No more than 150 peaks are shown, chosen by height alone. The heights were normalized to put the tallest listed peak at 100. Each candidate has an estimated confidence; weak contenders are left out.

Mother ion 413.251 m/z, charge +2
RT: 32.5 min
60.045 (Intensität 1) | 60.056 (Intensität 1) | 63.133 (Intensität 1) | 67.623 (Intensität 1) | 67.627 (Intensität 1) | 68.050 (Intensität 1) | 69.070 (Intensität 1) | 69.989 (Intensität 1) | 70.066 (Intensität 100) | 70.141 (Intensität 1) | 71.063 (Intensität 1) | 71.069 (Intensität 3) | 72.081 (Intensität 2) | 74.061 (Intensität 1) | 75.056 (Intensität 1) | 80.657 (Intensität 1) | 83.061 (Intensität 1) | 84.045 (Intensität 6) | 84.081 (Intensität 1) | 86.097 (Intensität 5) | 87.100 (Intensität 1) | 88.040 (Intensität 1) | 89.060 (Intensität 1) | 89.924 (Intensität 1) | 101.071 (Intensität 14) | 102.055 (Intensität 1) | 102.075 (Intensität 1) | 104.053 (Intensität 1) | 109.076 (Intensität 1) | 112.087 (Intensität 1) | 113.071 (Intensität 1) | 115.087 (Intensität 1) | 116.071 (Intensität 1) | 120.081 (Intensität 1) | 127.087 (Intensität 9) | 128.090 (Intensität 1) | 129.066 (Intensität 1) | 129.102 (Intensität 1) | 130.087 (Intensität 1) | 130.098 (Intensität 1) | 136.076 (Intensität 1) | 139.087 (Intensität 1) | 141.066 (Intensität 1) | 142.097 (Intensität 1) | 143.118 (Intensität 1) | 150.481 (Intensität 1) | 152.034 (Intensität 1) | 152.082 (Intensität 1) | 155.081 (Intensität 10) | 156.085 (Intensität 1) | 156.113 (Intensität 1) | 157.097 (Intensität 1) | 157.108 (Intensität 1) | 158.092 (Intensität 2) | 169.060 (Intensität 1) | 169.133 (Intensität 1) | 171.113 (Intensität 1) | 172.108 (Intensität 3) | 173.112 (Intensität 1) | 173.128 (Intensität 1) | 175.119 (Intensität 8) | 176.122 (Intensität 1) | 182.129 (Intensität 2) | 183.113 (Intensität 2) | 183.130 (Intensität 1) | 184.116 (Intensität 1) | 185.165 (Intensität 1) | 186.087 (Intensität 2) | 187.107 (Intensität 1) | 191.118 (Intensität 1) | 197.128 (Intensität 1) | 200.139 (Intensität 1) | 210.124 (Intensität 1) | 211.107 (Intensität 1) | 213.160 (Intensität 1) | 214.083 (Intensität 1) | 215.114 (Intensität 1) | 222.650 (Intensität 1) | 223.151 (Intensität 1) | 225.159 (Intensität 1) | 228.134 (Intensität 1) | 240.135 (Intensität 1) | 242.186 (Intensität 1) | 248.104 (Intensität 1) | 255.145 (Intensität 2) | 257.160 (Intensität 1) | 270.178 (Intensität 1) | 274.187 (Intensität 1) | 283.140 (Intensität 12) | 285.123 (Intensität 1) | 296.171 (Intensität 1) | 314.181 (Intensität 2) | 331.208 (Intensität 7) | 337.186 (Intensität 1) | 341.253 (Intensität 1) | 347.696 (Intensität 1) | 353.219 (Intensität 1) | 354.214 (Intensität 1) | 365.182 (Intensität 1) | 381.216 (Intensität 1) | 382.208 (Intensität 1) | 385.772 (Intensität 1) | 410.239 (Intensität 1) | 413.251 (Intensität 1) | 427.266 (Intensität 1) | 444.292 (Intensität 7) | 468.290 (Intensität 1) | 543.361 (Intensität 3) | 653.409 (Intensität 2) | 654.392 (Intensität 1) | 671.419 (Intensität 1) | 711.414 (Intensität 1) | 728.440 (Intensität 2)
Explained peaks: 175.119 = y1 +R, 274.187 = y2 +V, 186.087 = b2 +QG, 157.108 = y1-18, 257.160 = y2-17, 169.060 = b2-17, 101.071 = a1, 158.092 = a2, 215.114 = a3, 413.251 = p(2+), 129.102 = internal GV-28, 157.097 = internal GV, 169.133 = internal VP-28, 185.165 = internal LV-28, 197.128 = internal VP, 213.160 = internal LV, 70.066 = P immonium, 72.081 = V immonium, 84.045 = Q-17 immonium, 86.097 = L/I immonium, 112.087 = R-17 immonium, 71.069 = P immonium M+1, 87.100 = L/I immonium M+1, 102.075 = a1 M+1, 176.122 = y1 M+1
Match: QGGVPLVR (prob. 80%)
Precursor neutral mass: 824.487 Da

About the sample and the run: In terms of species, the sample is from Priestia megaterium NBRC 15308 = ATCC 14581. The sample: strain: NBRC 15308 (ATCC 14581). The proteins had been digested by trypsin. The spectra were recorded on Q Exactive.